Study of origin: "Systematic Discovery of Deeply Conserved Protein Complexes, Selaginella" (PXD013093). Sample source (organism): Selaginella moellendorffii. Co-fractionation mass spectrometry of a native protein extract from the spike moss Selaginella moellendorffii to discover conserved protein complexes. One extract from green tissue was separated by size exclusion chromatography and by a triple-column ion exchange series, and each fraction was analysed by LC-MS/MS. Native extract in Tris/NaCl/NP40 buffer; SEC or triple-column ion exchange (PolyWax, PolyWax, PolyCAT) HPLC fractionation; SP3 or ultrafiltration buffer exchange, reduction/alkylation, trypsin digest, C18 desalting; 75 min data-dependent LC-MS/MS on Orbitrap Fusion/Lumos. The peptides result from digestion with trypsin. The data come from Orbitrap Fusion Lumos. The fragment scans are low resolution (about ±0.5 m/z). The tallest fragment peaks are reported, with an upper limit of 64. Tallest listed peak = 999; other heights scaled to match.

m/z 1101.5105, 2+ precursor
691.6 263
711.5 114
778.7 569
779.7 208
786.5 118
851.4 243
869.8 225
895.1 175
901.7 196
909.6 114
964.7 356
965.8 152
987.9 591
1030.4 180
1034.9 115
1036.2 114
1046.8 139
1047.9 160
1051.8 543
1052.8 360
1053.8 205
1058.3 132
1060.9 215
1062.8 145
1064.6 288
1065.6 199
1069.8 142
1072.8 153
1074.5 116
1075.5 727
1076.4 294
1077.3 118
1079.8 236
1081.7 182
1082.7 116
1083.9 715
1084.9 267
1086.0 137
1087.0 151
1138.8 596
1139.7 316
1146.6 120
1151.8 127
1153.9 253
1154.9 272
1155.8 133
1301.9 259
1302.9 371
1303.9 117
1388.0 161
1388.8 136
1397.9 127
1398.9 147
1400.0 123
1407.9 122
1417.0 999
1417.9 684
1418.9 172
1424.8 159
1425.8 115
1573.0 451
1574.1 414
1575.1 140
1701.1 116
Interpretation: IDWSQGVDYSSWSTTNTVR
Match probability: 99%
Chemical formula: C96H140N26O34
Error: +1.8 ppm
Protein's organism: Selaginella moellendorffii
Order taken from the database: I1-D2, W3-S4, G6-V7, T14-R19
Assignments:
- y6, 691.6
- y7, 778.7
- y7 13C, 779.7
- b7, 786.5
- b8, 901.7
- y8, 964.7
- y8 13C, 965.8
- y17 2+, 987.9
- b9-H2O, 1046.8
- y9, 1051.8
- y9 13C, 1052.8
- b9, 1064.6
- b9 13C, 1065.6
- y10, 1138.8
- y10 13C, 1139.7
- b10, 1151.8
- y11, 1301.9
- b12-NH3, 1407.9
- y12, 1417.0
- y12 13C, 1417.9
- b12, 1424.8
- b12 13C, 1425.8
- y14, 1573.0
- y14 13C, 1574.1
- y15, 1701.1